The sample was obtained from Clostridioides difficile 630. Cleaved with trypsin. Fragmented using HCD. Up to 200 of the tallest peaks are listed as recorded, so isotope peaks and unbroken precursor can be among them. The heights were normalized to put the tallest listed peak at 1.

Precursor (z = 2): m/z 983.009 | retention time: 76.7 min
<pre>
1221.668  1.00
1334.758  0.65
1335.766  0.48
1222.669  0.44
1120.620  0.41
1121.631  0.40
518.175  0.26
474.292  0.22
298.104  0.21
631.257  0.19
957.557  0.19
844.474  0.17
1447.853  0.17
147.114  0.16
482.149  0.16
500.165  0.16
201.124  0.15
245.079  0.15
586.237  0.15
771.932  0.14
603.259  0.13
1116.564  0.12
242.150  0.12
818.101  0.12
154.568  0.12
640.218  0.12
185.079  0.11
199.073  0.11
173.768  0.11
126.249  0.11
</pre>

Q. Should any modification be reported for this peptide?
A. No, none.

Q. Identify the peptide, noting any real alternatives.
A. EDASDILTYLQELDVIK
Chance of being right: 0.99

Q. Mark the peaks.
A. 147.114 is y1; 474.292 is y4; 844.474 is y7; 957.557 is y8; 1120.620 is y9; 1221.668 is y10; 1334.758 is y11; 1447.853 is y12; 245.079 is b2; 518.175 is b5; 631.257 is b6; 298.104 is b3-H2O; 500.165 is b5-H2O; 603.259 is a6; 242.150 is int. LQ; 1121.631 is y9 iso1; 1222.669 is y10 iso1; 1335.766 is y11 iso1

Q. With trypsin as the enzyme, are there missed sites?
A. No missed sites.